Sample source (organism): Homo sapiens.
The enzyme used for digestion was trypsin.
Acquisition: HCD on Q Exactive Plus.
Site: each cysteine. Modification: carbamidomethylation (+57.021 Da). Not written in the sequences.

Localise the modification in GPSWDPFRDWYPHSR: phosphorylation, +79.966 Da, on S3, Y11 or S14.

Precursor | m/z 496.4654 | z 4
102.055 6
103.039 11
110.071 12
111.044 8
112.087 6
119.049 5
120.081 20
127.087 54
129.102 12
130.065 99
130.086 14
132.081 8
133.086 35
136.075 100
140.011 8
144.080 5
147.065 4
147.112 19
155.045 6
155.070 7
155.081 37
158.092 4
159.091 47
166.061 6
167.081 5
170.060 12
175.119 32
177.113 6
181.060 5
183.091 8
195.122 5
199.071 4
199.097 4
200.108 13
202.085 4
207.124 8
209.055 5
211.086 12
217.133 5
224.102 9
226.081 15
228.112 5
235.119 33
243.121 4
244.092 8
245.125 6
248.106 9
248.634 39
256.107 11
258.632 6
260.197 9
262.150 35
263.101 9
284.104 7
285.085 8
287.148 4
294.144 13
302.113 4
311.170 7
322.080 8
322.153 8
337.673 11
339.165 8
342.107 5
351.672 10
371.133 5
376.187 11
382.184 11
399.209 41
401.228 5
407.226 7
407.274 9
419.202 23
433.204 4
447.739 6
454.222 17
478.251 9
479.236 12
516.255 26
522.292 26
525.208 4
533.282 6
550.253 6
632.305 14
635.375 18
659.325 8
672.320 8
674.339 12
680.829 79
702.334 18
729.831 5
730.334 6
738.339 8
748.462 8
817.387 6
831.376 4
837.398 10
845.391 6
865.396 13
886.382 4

Localized to S3: GPS(+79.97)WDPFRDWYPHSR. The modification must be on S3, not on Y11, to fit y10^3 at 454.222, y9^2 at 632.305 and y10^2 at 680.829. Ion evidence (y4^2 at 248.634, y3 at 399.209 and y10^2 at 680.829) fits S3, not S14.

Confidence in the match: very high, 99%
Marked peaks:
- 136.075: imm Y
- 680.829: y10^2
- 127.087: a2
- 159.091: imm W
- 399.209: y3
- 248.634: y4^2
- 155.081: b2
- 262.150: y2
- 235.119: int. PH
- 175.119: y1
- 516.255: int. DPFR
- 419.202: int. FRD
- 120.081: imm F
- 702.334: int. PFRDW
- 454.222: y10^3
- 632.305: y9^2
- 200.108: y3^2
- 865.396: int. PFRDWY
- 110.071: imm H
- 479.236: y4-NH3
- 382.184: y3-NH3
- 224.102: b3-H3PO4
- 478.251: y4-H2O
- 672.320: y10-NH3^2
- 322.153: int. PHS
- 207.124: int. PH-CO
- 659.325: y5
- 322.080: b3
- 738.339: y11^2
- 112.087: imm R-NH3
- 245.125: y2-NH3
- 730.334: y11-NH3^2 13C
- 550.253: y8-NH3^2
- 401.228: int. PFR
- 729.831: y11-NH3^2
- 525.208: b5-H3PO4
- 831.376: y12^2
- 158.092: y1-NH3
- 302.113: int. WD